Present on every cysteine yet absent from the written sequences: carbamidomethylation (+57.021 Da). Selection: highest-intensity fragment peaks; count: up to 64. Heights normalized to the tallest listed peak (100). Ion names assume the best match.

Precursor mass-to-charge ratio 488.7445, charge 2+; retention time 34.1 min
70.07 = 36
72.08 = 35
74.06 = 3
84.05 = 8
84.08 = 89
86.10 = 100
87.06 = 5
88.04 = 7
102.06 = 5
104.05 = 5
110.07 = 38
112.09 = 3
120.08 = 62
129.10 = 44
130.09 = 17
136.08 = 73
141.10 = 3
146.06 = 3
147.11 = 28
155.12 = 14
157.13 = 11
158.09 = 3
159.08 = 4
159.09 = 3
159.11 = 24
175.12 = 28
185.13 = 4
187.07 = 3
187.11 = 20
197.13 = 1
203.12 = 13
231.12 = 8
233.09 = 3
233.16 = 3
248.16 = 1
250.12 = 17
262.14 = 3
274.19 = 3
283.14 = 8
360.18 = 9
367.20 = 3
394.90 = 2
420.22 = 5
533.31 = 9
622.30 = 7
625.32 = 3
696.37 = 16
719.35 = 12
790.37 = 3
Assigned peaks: y1 +R 175.12, y4^2+ +NFE 283.14, y5 +G 622.30, y6 +P 719.35, y6^2+ 360.18, b2 +SV 187.11, y1-NH3 158.09, a2 159.11, immonium P 70.07, immonium V 72.08, immonium E-H2O 84.05, immonium N 87.06, immonium E 102.06, immonium R-NH3 112.09, immonium F 120.08
Possible sequences:
  SVAPGNFER (very strong)
Modified residues: none | Theoretical neutral mass: 975.4774 Da | Mass error: -3.0 ppm | Intensity explained: 33% | Bonds covered: 5 of 8 | Precursor neutral mass: 975.474 Da

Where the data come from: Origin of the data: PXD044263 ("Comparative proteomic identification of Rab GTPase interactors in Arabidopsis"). Species of origin: Arabidopsis thaliana. The protein sample was treated with trypsin for digestion. The mass spectrometer used for acquisition was Q Exactive.